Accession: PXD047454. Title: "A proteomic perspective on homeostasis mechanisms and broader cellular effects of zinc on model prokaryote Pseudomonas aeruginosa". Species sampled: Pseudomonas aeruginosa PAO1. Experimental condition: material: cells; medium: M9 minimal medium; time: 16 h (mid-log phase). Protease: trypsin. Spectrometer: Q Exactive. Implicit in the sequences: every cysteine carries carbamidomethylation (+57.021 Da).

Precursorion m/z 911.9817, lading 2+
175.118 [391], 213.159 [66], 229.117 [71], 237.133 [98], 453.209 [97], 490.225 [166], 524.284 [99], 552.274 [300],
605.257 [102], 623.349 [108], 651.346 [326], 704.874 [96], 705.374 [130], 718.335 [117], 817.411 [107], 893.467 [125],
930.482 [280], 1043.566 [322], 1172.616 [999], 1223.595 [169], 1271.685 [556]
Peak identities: y1 = 175.118, int LV = 213.159, int DL = 229.117, int HV = 237.133, int DLSH = 453.209, y4 = 490.225, a5 = 524.284, b5 = 552.274, y5 = 605.257, a6 = 623.349, b6 = 651.346, y12^2 = 704.874, y12^2 iso1 = 705.374, y6 = 718.335, y7 = 817.411, b8 = 893.467, y8 = 930.482, y9 = 1043.566, y10 = 1172.616, y11 = 1271.685
Leading candidate: VDLSHVEILVLDEADR
Posterior probability: 98%
Runners-up: -
Modified residues: none | Molecular formula: C79H131N21O28 | Theoretical neutral mass: 1821.9472 Da | Precursor mass error: +0.9 ppm | Explained intensity: 96% | Cleavages seen: 10 of 15 | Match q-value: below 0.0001 | Protein match: ATP-dependent RNA helicase RhlE (rhlE, Q9I689) | Location: 149-164 | Organism: Pseudomonas aeruginosa | Precursor neutral mass: 1821.949 Da | Stretches of unproven order: V1-S4, E13-D15